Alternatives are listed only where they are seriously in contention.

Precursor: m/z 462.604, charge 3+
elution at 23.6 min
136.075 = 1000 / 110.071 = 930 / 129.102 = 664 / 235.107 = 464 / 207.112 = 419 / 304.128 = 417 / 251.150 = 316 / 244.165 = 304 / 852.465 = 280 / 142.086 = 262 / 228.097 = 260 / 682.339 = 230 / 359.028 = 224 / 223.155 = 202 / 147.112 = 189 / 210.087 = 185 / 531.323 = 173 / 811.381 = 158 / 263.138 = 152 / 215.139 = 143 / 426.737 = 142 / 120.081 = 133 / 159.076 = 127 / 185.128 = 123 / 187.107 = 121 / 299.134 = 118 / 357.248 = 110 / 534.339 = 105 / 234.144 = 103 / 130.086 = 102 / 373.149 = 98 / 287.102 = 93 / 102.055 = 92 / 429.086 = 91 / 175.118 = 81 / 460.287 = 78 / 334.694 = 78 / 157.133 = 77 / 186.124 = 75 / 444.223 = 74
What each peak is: 110.071 is H immonium; 175.118 is y1; 223.155 is a2; 251.150 is b2; 334.694 is y6++; 426.737 is y8++; 460.287 is y4; 531.323 is y5; 534.339 is b5; 852.465 is y8
Best hit: HLAIVPSHAVVSR
Match probability: 99%
Lower-ranked matches: -
Calculated mass: 1384.7939 Da
Backbone bonds with an ion: 6 of 12
Termini: one end was not made by the enzyme

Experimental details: The sample was digested using trypsin. Note that the instrument was Q Exactive HF-X.